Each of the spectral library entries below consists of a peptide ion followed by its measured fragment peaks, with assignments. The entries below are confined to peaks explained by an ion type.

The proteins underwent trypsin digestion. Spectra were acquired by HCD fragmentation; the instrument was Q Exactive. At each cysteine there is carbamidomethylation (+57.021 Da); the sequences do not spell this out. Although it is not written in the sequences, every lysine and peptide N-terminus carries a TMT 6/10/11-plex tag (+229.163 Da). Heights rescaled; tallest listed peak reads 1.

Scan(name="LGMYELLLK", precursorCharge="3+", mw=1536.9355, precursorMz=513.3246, peak_list=[(823.426, 1.00, "b(5)"), (694.382, 0.38, "b(4)"), (531.322, 0.61, "b(3)"), (489.365, 0.75, "y(2)"), (400.282, 0.42, "b(2)"), (376.280, 0.53, "y(1)"), (136.077, 0.28, "immonium Y")])
Match probability: 0.99